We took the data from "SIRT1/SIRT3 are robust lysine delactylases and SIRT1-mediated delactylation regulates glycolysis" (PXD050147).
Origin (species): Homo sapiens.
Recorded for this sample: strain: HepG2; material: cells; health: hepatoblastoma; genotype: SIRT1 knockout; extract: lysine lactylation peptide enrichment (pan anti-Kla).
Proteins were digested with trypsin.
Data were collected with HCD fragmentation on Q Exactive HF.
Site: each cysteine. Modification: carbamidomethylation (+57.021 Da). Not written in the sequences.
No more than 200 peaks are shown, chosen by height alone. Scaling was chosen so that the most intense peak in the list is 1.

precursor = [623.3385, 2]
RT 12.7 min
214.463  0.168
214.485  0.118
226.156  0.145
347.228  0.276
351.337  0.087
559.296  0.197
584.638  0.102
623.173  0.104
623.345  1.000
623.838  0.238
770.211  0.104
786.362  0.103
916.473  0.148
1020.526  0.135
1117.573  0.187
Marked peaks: y2 at 347.228; y9 at 1020.526; y10 at 1117.573; y10^2+ at 559.296; b2 at 226.156; b8 at 786.362
Sequence: KPDSEASALK[+72.0211]K
Confidence: unlikely
Could also be: KPDSEASALKK[+72.0211] (unlikely)
Same sequence; the site is what is uncertain.